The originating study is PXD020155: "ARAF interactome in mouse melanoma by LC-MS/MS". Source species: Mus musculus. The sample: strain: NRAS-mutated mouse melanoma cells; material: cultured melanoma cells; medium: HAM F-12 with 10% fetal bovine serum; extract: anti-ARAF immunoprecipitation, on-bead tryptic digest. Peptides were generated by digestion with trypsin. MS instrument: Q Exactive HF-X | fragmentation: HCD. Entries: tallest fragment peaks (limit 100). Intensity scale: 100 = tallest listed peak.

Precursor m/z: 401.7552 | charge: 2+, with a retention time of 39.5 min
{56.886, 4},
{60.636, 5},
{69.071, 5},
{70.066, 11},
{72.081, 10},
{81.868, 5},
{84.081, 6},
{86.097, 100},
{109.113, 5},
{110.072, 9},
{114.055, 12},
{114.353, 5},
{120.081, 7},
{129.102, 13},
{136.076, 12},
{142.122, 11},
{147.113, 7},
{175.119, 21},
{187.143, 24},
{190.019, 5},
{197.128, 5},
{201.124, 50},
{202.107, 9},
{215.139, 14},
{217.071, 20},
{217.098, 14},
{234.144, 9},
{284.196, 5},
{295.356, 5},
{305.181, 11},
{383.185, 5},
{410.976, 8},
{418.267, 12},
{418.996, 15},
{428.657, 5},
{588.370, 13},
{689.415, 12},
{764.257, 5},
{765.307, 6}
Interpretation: ITGLLASK
Match confidence: confident
Mods: none
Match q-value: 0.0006
Protein match: PHD finger protein 20-like protein 1 (Phf20l1, Q8CCJ9)
Observed mass: 801.496 Da
Residues the ladder does not order: G3-L4
Peak annotations: 147.113: y1 | 234.144: y2 | 305.181: y3 | 418.267: y4 | 588.370: y6 | 689.415: y7 | 215.139: b2 | 129.102: y1-H2O | 201.124: y4-NH3++ | 197.128: b2-H2O | 187.143: a2 | 284.196: int. GLL | 84.081: imm. K-NH3 | 86.097: imm. L/I